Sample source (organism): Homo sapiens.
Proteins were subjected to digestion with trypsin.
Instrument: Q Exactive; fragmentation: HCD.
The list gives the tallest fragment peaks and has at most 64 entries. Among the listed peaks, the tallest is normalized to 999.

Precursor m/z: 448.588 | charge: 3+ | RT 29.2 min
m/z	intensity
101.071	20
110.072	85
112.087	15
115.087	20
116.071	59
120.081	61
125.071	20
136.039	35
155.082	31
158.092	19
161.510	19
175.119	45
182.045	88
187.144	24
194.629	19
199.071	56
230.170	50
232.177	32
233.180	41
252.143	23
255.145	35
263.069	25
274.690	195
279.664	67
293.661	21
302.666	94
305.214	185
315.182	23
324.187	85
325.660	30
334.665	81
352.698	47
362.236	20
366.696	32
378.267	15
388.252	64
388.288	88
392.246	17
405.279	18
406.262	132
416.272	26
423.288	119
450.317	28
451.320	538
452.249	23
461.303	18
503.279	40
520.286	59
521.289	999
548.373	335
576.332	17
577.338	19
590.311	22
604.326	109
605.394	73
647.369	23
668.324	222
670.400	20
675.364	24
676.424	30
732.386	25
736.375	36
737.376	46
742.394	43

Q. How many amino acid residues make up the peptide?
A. A total of 7 residues.

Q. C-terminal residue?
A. K = lysine.

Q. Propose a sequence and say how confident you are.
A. (tmtpro)-TDM(ox)AGPK(tmtpro)
P(correct): 99%
Other candidates: n/a

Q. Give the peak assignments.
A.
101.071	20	?
110.072	85	?
112.087	15	?
115.087	20	?
116.071	59	?
120.081	61	?
125.071	20	?
136.039	35	?
155.082	31	int(GP)
158.092	19	?
161.510	19	?
175.119	45	?
182.045	88	?
187.144	24	?
194.629	19	?
199.071	56	?
230.170	50	?
232.177	32	?
233.180	41	?
252.143	23	?
255.145	35	?
263.069	25	int(DM(ox))
274.690	195	y(2) 2+
279.664	67	?
293.661	21	?
302.666	94	?
305.214	185	intact tag
315.182	23	?
324.187	85	?
325.660	30	?
334.665	81	?
352.698	47	?
362.236	20	?
366.696	32	?
378.267	15	a(1)
388.252	64	?
388.288	88	?
392.246	17	?
405.279	18	?
406.262	132	b(1)
416.272	26	?
423.288	119	?
450.317	28	?
451.320	538	y(1)
452.249	23	?
461.303	18	?
503.279	40	b(2)-H2O
520.286	59	?
521.289	999	b(2)
548.373	335	y(2)
576.332	17	?
577.338	19	?
590.311	22	?
604.326	109	b(3)-CH4SO
605.394	73	y(3)
647.369	23	?
668.324	222	b(3)
670.400	20	?
675.364	24	b(4)-CH4SO
676.424	30	?
732.386	25	b(5)-CH4SO
736.375	36	?
737.376	46	?
742.394	43	?

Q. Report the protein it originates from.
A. Carbonyl reductase [NADPH] 1 (CBR1, P16152), residues 233 to 239.

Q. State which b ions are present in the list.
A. b1, b2 and b3.

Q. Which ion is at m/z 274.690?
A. Peak at m/z 274.690, assigned y(2) 2+: the last 2 residues (PK), charge 2+.